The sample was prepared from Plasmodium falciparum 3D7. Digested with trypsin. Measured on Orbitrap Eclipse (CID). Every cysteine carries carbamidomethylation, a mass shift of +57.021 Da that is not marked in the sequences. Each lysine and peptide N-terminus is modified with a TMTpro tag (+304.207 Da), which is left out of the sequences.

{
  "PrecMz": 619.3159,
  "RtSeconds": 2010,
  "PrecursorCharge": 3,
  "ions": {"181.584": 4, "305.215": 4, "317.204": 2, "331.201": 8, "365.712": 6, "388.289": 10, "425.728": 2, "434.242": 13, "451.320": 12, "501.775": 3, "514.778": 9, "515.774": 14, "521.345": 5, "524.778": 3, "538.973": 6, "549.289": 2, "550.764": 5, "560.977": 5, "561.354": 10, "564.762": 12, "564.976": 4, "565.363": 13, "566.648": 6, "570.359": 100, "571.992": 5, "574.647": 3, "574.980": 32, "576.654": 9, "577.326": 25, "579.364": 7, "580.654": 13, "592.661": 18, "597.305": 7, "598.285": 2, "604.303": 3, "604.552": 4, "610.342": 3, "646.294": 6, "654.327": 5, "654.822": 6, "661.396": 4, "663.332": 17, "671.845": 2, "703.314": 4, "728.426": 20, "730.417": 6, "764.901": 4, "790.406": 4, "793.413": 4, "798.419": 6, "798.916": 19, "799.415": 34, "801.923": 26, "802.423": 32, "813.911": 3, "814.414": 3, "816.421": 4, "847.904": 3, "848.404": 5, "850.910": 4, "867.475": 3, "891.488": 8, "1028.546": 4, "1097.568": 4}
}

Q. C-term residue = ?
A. Lysine, i.e. K.

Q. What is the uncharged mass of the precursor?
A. It comes to 1854.926 Da, via (m/z − 1.00728) × 3.

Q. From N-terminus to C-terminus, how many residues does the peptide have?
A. Length: 9 residues.

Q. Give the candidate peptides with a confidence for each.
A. RAES[Phospho]HYYNK, probability 99%

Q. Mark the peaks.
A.
- 451.320: y1
- 565.363: y2
- 728.426: y3
- 891.488: y4
- 1028.546: y5
- 514.778: y5++
- 661.396: b3
- 331.201: b3++
- 564.762: b6++
- 646.294: b7++
- 703.314: b8++
- 1097.568: y6-H3PO4
- 549.289: y6-H3PO4++
- 730.417: b4-H3PO4
- 365.712: b4-H3PO4++
- 867.475: b5-H3PO4
- 434.242: b5-H3PO4++
- 515.774: b6-H3PO4++
- 597.305: b7-H3PO4++
- 654.327: b8-H3PO4++
- 305.215: whole tag

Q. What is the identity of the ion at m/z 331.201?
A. The peak at m/z 331.201 is the ion b3++, which here means the first 3 residues (RAE), charge 2+.